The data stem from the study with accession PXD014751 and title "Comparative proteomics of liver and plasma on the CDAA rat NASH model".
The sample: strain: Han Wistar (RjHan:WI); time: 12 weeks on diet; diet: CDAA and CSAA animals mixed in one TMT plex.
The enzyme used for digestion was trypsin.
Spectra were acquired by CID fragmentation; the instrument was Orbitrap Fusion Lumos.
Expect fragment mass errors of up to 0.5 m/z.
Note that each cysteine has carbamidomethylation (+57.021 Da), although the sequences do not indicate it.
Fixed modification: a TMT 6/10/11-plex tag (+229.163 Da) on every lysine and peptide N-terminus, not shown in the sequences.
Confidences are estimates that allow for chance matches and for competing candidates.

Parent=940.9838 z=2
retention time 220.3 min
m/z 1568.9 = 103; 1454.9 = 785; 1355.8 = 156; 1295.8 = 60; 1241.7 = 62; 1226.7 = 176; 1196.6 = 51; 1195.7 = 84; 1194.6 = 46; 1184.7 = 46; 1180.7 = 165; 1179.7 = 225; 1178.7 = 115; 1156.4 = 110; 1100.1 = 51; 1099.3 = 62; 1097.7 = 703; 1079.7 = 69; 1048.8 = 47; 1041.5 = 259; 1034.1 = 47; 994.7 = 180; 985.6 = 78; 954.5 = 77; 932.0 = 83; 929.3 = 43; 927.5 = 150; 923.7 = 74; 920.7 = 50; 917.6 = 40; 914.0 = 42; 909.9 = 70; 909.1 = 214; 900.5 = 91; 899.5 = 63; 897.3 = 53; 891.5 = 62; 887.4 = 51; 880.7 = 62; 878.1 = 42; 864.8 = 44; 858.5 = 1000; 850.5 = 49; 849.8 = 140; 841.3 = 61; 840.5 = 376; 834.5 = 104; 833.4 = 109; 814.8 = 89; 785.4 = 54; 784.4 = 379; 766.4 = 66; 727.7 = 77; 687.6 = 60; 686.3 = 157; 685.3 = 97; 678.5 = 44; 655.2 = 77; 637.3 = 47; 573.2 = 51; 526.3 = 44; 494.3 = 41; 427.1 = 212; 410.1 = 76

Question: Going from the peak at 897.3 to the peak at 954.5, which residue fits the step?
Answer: gap=57.2; residue=glycine (G); residue mass=57.0

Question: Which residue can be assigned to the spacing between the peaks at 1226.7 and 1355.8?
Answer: Between the peaks lies a gap of 129.1, matching glutamate (E), for which the residue mass is 129.0.

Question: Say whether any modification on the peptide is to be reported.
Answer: Yes. The peptide carries the following: oxidation on M14.

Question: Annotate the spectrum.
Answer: y3 +NM[Oxidation]F (427.1); y4 +V (526.3); y5 +E (655.2); y6 +E (784.4); y7 +I (897.3); y8 +G (954.5); y9 +S (1041.5); b6 (840.5); b7 +S (927.5); b9 +GI (1097.7); b10 +E (1226.7); b11 +E (1355.8); b12 +V (1454.9); b13 +N (1568.9); y3-NH3 (410.1); y5-H2O (637.3); y6-H2O (766.4); b9-H2O (1079.7); precursor-H2O^2 (932.0); y6 M+1 (785.4); b6 M+1 (841.3)

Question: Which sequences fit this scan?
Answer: LGVNNISGIEEVNM[Oxidation]F - 99%